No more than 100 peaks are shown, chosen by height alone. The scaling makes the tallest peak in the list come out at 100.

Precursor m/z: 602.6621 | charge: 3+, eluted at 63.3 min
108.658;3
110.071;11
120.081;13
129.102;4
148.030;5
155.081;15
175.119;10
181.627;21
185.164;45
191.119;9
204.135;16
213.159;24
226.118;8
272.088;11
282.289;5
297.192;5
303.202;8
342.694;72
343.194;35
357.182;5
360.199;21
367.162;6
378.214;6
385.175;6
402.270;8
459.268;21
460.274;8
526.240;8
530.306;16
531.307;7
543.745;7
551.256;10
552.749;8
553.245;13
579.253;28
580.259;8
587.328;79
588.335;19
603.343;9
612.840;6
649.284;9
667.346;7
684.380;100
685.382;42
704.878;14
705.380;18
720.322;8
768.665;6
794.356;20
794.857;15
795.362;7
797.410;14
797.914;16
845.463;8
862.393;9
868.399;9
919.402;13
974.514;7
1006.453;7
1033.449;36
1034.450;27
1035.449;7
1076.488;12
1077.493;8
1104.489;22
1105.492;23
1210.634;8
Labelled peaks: 204.135 y2, 303.202 y3, 402.270 y4, 845.463 y9, 974.514 y10, 612.840 y12++, 704.878 y14++, 797.410 y16++, 213.159 b2, 360.199 b7++, 129.102 y1-H2O, 185.164 a2, 110.071 H immonium, 705.380 y14++ M+1, 797.914 y16++ M+1
Leading candidate: LVANPSHLEAADSVVVGK (0.99)
Error: -2.1 ppm; Share of listed intensity explained: 20%; Bond coverage: 9 of 17; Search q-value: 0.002; Measured neutral mass: 1804.964 Da; Residues whose order the peaks leave open: L1-V2, A3-N4, P5-S6, A10-V14, G17-K18

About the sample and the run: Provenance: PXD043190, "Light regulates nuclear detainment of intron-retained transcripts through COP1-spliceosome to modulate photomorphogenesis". Sample origin: Arabidopsis thaliana. Recorded for this sample: genotype: DCS2 overexpression (YFP tag); treatment: immunoprecipitation bait DCS2 (YFP tag). Proteins were proteolysed with trypsin. Setup: Orbitrap Fusion, HCD.